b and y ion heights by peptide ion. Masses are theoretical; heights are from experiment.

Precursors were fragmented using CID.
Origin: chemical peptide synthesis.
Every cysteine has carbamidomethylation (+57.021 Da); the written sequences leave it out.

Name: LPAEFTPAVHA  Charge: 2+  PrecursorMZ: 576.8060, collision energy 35
211.1441 5 b(2)
227.1139 14 y(2)
247.6397 1 y(5)^2
282.1812 6 b(3)
298.1635 9 y(6)^2
326.1823 2 y(3)
371.6978 1 y(7)^2
397.2194 2 y(4)
411.2238 20 b(4)
436.2191 1 y(8)^2
471.7376 1 y(9)^2
494.2722 29 y(5)
520.2640 100 y(10)^2
532.2822 60 b(10)^2
558.2922 12 b(5)
595.3198 22 y(6)
659.3399 7 b(6)
742.3882 29 y(7)
756.3926 1 b(7)
827.4298 3 b(8)
871.4308 14 y(8)
926.4982 25 b(9)
942.4680 22 y(9)
1039.5208 3 y(10)
1063.5571 1 b(10)

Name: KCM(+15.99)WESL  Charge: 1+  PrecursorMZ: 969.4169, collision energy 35
289.1329 2 b(2)
348.1765 1 y(3)
436.1683 4 b(3)
534.2559 6 y(4)
622.2476 18 b(4)
681.2913 12 y(5)
751.2902 100 b(5)
838.3222 68 b(6)
841.3219 42 y(6)

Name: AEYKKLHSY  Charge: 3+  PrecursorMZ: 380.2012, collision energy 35
182.0812 28 y(1)
201.0870 50 b(2)
260.1317 2 y(4)^2
269.1132 49 y(2)
310.6738 2 b(5)^2
364.1503 1 b(3)
367.2158 1 b(6)^2
406.1721 6 y(3)
479.2613 79 b(8)^2
492.2453 1 b(4)
519.2562 8 y(4)
534.2797 100 y(8)^2
620.3402 1 b(5)
647.3511 16 y(5)
733.4243 1 b(6)
775.4461 4 y(6)
870.4832 1 b(7)

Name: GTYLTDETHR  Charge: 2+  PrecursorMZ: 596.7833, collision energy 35
175.1190 2 y(1)
312.1779 5 y(2)
322.1397 10 b(3)
329.1512 1 y(5)^2
379.6750 4 y(6)^2
413.2256 10 y(3)
435.2238 6 b(4)
436.2170 14 y(7)^2
509.7274 6 b(9)^2
517.7487 51 y(8)^2
536.2715 6 b(5)
542.2681 22 y(4)
568.2725 4 y(9)^2
651.2985 2 b(6)
657.2951 38 y(5)
758.3428 100 y(6)
780.3410 1 b(7)
871.4268 28 y(7)
881.3887 1 b(8)
1018.4476 5 b(9)
1034.4901 6 y(8)
1135.5378 1 y(9)

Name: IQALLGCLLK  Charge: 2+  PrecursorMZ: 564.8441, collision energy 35
242.1499 27 b(2)
260.1969 2 y(2)
313.1870 18 b(3)
373.2809 1 y(3)
426.2711 15 b(4)
444.2728 1 y(8)^2
508.3021 10 y(9)^2
533.3116 6 y(4)
539.3552 20 b(5)
590.3331 46 y(5)
596.3766 2 b(6)
703.4171 32 y(6)
756.4073 1 b(7)
816.5012 24 y(7)
869.4913 4 b(8)
887.5383 100 y(8)
982.5754 11 b(9)
1015.5969 1 y(9)